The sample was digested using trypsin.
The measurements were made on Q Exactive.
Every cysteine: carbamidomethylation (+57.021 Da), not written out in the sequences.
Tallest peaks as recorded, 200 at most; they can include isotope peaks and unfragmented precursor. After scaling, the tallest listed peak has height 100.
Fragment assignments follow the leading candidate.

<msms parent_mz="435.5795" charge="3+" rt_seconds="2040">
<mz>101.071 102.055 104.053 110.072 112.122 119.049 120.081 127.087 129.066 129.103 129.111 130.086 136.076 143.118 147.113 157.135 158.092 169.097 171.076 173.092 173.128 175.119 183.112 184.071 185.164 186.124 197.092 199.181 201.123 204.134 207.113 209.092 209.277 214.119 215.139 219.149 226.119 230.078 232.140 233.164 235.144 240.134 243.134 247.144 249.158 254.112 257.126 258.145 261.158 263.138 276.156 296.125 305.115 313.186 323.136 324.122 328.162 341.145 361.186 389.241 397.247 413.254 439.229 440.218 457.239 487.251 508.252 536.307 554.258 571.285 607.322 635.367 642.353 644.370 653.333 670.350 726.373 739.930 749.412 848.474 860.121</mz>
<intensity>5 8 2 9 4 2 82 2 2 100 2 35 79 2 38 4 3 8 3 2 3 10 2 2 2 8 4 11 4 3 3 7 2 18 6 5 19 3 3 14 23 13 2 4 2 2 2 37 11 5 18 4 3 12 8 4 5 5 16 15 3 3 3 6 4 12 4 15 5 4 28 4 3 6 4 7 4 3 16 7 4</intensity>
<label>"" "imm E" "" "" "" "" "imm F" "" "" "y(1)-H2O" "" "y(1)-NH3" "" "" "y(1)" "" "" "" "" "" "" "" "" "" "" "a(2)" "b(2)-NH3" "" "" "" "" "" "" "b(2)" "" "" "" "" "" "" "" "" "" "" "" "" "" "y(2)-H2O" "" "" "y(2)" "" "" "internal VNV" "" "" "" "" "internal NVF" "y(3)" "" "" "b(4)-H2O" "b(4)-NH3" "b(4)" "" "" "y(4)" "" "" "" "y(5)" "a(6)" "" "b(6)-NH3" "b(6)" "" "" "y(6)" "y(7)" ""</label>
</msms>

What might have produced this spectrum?
VNDKVNVFIEK, probability 0.99

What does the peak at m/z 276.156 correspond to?
The peak at m/z 276.156 is y(2): the last 2 residues (EK), charge 1+.